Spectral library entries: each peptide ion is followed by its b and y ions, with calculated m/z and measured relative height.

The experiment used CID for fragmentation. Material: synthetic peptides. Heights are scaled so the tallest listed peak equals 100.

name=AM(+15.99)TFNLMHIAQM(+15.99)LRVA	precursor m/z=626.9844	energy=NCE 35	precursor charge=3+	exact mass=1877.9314
  (219.080 5) b2
  (320.127 4) b3
  (345.224 4) y3
  (367.205 2) y6(2+)
  (458.309 5) y4
  (459.266 3) y8(2+)
  (467.196 2) b4
  (481.715 3) b8(2+)
  (527.795 6) y9(2+)
  (538.257 12) b9(2+)
  (573.775 20) b10(2+)
  (581.239 3) b5
  (593.315 10) y10(2+)
  (605.344 42) y5
  (649.857 3) y11(2+)
  (694.323 3) b6
  (706.879 15) y12(2+)
  (711.322 6) b12(2+)
  (733.403 9) y6
  (767.864 5) b13(2+)
  (780.413 27) y13(2+)
  (804.440 8) y7
  (825.363 1) b7
  (830.937 100) y14(2+)
  (845.915 20) b14(2+)
  (895.449 9) b15(2+)
  (904.454 2) y15(2+)
  (917.524 4) y8
  (962.422 1) b8

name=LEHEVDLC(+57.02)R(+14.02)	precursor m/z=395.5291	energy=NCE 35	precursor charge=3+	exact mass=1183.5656
  (175.086 3) y2(2+)
  (189.135 7) y1
  (231.628 25) y3(2+)
  (243.134 4) b2
  (255.121 3) b4(2+)
  (289.142 13) y4(2+)
  (304.656 20) b5(2+)
  (338.676 10) y5(2+)
  (349.165 97) y2
  (362.169 100) b6(2+)
  (380.193 10) b3
  (418.711 12) b7(2+)
  (462.249 68) y3
  (471.727 20) y7(2+)
  (509.235 10) b4
  (536.248 39) y8(2+)
  (577.276 54) y4
  (608.304 14) b5
  (676.345 3) y5
  (723.331 32) b6
  (836.415 2) b7

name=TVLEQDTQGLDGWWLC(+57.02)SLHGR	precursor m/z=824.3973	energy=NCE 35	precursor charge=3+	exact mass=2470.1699
  (314.207 4) b3
  (369.199 3) y3
  (421.719 2) y7(2+)
  (443.250 6) b4
  (482.283 2) y4
  (514.758 4) y8(2+)
  (569.315 5) y5
  (571.309 4) b5
  (607.798 2) y9(2+)
  (636.309 9) y10(2+)
  (686.336 4) b6
  (693.822 12) y11(2+)
  (729.346 9) y6
  (750.364 11) y12(2+)
  (778.875 43) y13(2+)
  (787.383 13) b7
  (842.430 10) y7
  (893.428 29) y15(2+)
  (915.442 7) b8
  (950.942 58) y16(2+)
  (972.463 1) b9
  (1014.971 60) y17(2+)
  (1028.509 5) y8
  (1079.492 63) y18(2+)
  (1085.547 3) b10
  (1120.526 6) b19(2+)
  (1136.034 100) y19(2+)
  (1149.036 2) b20(2+)
  (1185.568 4) y20(2+)
  (1200.574 2) b11
  (1214.589 1) y9
  (1271.610 4) y10

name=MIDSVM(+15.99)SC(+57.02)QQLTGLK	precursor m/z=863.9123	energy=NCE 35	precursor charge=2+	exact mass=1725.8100
  (260.197 2) y2
  (317.218 15) y3
  (360.159 7) b3
  (418.266 25) y4
  (447.191 7) b4
  (474.253 3) y8(2+)
  (531.350 17) y5
  (546.259 8) b5
  (591.286 8) y10(2+)
  (640.820 6) y11(2+)
  (659.409 17) y6
  (684.336 8) y12(2+)
  (693.295 24) b6
  (741.850 26) y13(2+)
  (780.327 5) b7
  (787.467 21) y7
  (798.392 7) y14(2+)
  (940.357 5) b8
  (947.498 26) y8
  (1034.530 88) y9
  (1068.416 7) b9
  (1181.565 100) y10
  (1196.474 12) b10
  (1280.634 14) y11
  (1309.558 16) b11
  (1367.666 15) y12
  (1410.606 16) b12
  (1467.628 3) b13
  (1482.693 13) y13
  (1580.712 17) b14

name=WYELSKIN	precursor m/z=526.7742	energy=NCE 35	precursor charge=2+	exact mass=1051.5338
  (246.145 10) y2
  (287.682 1) y5(2+)
  (350.150 41) b2
  (352.203 1) y6(2+)
  (374.240 11) y3
  (433.735 1) y7(2+)
  (460.747 5) b7(2+)
  (461.272 29) y4
  (479.193 16) b3
  (574.356 29) y5
  (592.277 12) b4
  (679.309 2) b5
  (703.398 100) y6
  (807.404 6) b6
  (866.462 6) y7
  (920.488 20) b7

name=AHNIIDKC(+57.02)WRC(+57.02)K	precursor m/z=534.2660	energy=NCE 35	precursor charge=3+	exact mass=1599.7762
  (209.103 29) b2
  (307.143 1) y2
  (323.146 6) b3
  (396.722 2) b7(2+)
  (405.181 15) y5(2+)
  (436.230 8) b4
  (463.245 4) y3
  (469.228 62) y6(2+)
  (476.737 4) b8(2+)
  (526.742 7) y7(2+)
  (549.314 2) b5
  (569.777 2) b9(2+)
  (583.284 19) y8(2+)
  (639.826 24) y9(2+)
  (647.827 1) b10(2+)
  (649.324 6) y4
  (664.341 19) b6
  (696.847 100) y10(2+)
  (727.843 6) b11(2+)
  (765.377 2) y11(2+)
  (792.436 2) b7
  (809.355 6) y5
  (937.449 3) y6
  (1052.476 1) y7